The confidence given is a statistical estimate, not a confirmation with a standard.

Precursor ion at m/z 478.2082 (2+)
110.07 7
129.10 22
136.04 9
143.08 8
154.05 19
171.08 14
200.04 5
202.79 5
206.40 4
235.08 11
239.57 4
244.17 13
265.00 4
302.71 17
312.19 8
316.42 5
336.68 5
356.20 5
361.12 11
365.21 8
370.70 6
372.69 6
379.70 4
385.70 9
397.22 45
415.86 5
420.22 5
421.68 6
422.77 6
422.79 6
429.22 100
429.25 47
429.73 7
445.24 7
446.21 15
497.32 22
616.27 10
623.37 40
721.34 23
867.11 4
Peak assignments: 129.10 (y1-H2O), 171.08 (b2-CH4SO), 235.08 (b2), 244.17 (y2), 312.19 (y6-H3PO4 2+), 361.12 (b4-H3PO4), 385.70 (y7-H3PO4 2+), 429.22 (p-H3PO4 2+), 446.21 (p-CH4SO 2+), 497.32 (y4), 623.37 (y6-H3PO4), 721.34 (y6)
Proposed peptide: SM[Oxidation]GS[Phospho]PRPK (99%)
Mods: oxidation on M2 and phosphorylation on S4 | Share of listed intensity explained: 52% | Backbone bonds with an ion: 3 of 7 | Protein: Beta-adducin (ADD2, P35612) | Residues: 452-459 | Taxon: Homo sapiens | Observed mass: 954.402 Da

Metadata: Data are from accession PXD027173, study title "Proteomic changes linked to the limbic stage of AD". The sample material stems from Homo sapiens. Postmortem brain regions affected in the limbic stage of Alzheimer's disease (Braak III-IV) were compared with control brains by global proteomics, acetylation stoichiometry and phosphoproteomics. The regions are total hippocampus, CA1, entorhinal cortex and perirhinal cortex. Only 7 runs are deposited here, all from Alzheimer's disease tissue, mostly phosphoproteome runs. Cryostat sections lysed in SDS/DTT, alkylated, ethanol precipitated; lysines chemically acetylated with NAS-d3 for global/acetylome, or Fe(III)-IMAC phosphopeptide enrichment; tryptic digestion; nanoLC C18 on Q Exactive HF-X, top20 or top15 DDA. Conditions of this sample: material: brain tissue, perirhinal cortex; clinical group: Alzheimer's disease (Braak stage III-IV); extract: Fe(III)-IMAC phosphopeptide enrichment. Protease used: trypsin. MS2 fragmentation method: HCD.